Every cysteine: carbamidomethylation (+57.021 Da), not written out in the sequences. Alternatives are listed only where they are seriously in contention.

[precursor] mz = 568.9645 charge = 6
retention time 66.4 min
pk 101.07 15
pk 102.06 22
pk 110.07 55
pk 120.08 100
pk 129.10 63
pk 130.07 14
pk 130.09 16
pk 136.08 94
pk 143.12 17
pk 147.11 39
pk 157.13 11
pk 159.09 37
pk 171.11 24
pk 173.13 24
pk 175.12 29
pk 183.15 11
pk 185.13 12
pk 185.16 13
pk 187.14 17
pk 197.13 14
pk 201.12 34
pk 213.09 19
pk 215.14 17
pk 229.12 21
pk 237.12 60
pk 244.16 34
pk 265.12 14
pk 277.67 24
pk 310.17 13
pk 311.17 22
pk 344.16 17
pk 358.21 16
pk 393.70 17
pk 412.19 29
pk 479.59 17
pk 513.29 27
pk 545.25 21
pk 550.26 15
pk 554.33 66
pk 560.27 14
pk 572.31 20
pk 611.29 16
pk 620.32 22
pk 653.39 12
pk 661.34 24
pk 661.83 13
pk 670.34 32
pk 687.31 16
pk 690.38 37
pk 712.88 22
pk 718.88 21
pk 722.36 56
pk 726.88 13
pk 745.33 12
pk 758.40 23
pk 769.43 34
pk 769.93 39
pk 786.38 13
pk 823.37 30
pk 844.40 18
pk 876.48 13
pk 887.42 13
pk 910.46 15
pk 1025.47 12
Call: IM[Oxidation]HFPTWVDLKGEDSVPDTVHHVVVPVNPK
Estimated confidence: tentative, 60%
Labelled peaks:
pk 101.07 15 = ?
pk 102.06 22 = immonium E
pk 110.07 55 = immonium H
pk 120.08 100 = immonium F
pk 129.10 63 = y1-H2O
pk 130.07 14 = ?
pk 130.09 16 = y1-NH3
pk 136.08 94 = ?
pk 143.12 17 = ?
pk 147.11 39 = y1
pk 157.13 11 = ?
pk 159.09 37 = immonium W
pk 171.11 24 = ?
pk 173.13 24 = ?
pk 175.12 29 = ?
pk 183.15 11 = ?
pk 185.13 12 = ?
pk 185.16 13 = ?
pk 187.14 17 = ?
pk 197.13 14 = b2-CH4SO
pk 201.12 34 = ?
pk 213.09 19 = ?
pk 215.14 17 = ?
pk 229.12 21 = ?
pk 237.12 60 = ?
pk 244.16 34 = y2
pk 265.12 14 = ?
pk 277.67 24 = y5++
pk 310.17 13 = ?
pk 311.17 22 = internal PVN
pk 344.16 17 = ?
pk 358.21 16 = y3
pk 393.70 17 = ?
pk 412.19 29 = ?
pk 479.59 17 = ?
pk 513.29 27 = y14+++
pk 545.25 21 = b4
pk 550.26 15 = internal PDTVH
pk 554.33 66 = y5
pk 560.27 14 = ?
pk 572.31 20 = ?
pk 611.29 16 = ?
pk 620.32 22 = ?
pk 653.39 12 = y6
pk 661.34 24 = ?
pk 661.83 13 = ?
pk 670.34 32 = ?
pk 687.31 16 = internal PDTVHH
pk 690.38 37 = ?
pk 712.88 22 = ?
pk 718.88 21 = ?
pk 722.36 56 = ?
pk 726.88 13 = ?
pk 745.33 12 = ?
pk 758.40 23 = ?
pk 769.43 34 = y14++
pk 769.93 39 = y14++ iso1
pk 786.38 13 = ?
pk 823.37 30 = ?
pk 844.40 18 = ?
pk 876.48 13 = ?
pk 887.42 13 = ?
pk 910.46 15 = ?
pk 1025.47 12 = ?

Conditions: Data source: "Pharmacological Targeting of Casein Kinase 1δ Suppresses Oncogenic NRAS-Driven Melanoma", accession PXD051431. This one is from Homo sapiens. Sample conditions: material: cells; treatment: bait: FLAG-S-USP46; extract: tandem affinity purification (anti-FLAG then S-protein). Enzyme: trypsin. Measured on Q Exactive (HCD).